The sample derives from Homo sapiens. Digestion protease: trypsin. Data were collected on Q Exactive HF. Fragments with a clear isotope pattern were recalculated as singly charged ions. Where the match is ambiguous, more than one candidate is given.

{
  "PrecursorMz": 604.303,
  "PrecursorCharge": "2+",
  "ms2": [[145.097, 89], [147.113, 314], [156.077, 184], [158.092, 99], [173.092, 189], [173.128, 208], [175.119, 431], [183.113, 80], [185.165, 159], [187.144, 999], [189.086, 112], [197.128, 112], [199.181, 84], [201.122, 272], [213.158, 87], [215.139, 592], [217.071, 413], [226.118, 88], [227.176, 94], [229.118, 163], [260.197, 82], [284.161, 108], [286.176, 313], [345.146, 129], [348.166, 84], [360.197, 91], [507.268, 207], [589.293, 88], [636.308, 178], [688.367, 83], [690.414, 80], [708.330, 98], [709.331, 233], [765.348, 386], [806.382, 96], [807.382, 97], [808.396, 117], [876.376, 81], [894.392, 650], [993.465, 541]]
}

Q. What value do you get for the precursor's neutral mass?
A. Taking the proton mass 1.00728 off the m/z and then multiplying by 2 gives 1206.591 Da.

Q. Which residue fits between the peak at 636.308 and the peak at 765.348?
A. The separation is 129.040, consistent with glutamate (E) at residue mass 129.043.

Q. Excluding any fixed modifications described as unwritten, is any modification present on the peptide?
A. None.

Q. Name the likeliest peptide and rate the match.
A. TLVEEEFGQR
Posterior probability: 99%

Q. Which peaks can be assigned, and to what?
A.
y1 175.12
y3 360.20
y4 507.27
y5 636.31
y6 765.35
y7 894.39
y8 993.47
b2 215.14
y1-NH3 158.09
y7-H2O 876.38
b2-H2O 197.13
a2 187.14
LV-CO internal 185.17
VE-CO internal 201.12
LV internal 213.16
VE internal 229.12

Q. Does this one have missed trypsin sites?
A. Zero missed sites.

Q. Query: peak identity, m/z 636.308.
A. m/z 636.308 is due to y5, that is, the last 5 residues (EFGQR), charge 1+.

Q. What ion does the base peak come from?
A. For m/z 187.144, the assignment is a2: the first 2 residues (TL), charge 1+, minus CO.